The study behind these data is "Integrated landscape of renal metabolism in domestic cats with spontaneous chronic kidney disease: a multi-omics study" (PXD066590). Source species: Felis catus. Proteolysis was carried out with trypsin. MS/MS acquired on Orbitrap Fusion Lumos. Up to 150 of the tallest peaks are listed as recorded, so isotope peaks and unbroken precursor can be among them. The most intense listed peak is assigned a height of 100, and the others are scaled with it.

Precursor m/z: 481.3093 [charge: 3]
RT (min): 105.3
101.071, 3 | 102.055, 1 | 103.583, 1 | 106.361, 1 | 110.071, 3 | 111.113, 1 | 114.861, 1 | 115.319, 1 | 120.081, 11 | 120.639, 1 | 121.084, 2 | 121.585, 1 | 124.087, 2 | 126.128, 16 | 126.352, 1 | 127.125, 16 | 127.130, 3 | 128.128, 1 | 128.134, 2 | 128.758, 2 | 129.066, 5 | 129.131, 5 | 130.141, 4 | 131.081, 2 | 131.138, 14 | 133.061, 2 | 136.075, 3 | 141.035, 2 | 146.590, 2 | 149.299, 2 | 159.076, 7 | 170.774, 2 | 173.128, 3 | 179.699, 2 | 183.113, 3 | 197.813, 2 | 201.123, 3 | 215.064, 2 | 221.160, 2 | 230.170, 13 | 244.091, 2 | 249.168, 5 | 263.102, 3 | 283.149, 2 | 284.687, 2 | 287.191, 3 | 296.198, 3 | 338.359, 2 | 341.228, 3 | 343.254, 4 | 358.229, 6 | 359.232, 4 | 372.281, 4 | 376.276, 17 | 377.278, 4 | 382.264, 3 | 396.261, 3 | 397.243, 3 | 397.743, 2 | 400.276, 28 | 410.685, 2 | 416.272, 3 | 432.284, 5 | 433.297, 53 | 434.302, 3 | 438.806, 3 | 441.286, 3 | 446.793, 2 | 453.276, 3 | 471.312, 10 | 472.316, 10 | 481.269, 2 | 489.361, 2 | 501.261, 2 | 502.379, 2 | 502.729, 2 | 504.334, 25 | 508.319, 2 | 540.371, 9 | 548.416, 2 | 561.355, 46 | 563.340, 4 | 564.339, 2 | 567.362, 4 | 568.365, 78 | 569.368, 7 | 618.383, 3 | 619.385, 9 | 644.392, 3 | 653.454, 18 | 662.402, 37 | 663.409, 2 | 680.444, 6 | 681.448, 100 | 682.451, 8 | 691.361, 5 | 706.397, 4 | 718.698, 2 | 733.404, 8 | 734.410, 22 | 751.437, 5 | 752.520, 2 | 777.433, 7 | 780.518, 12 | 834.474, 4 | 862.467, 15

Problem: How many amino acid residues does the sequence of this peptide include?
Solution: 11 residues long.

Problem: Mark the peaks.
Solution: 101.071 GA-CO internal, 126.128 reporter ion, 127.125 reporter ion, 127.130 reporter ion, 128.128 reporter ion, 128.134 reporter ion, 129.066 GA internal, 129.131 reporter ion, 130.141 reporter ion, 131.081 TG-CO internal, 131.138 reporter ion, 159.076 TG internal, 173.128 VT-CO internal, 183.113 VT-H2O internal, 201.123 VT internal, 230.170 tag ion, 287.191 b1, 372.281 a2, 376.276 y1, 377.278 y1 isotope, 382.264 b2-H2O, 400.276 b2, 416.272 y2-NH3, 433.297 y2, 434.302 y2 isotope, 504.334 y3, 540.371 a4, 561.355 y4, 568.365 b4, 569.368 b4 isotope, 644.392 y5-H2O, 653.454 a5, 662.402 y5, 663.409 y5 isotope, 681.448 b5, 682.451 b5 isotope, 752.520 a6, 780.518 b6

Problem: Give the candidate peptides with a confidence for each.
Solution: [TMT6plex]-GLPALVTGAGK[TMT6plex], 0.99

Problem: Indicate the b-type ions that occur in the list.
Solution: b1, b2, b4, b5 and b6.

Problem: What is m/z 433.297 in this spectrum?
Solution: The ion y2 accounts for m/z 433.297: the last 2 residues (GK), charge 1+.

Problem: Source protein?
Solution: Uncharacterized protein (A0ABI7Y2R3), residues 7 to 17 (not unique: other genes encoding it, 1).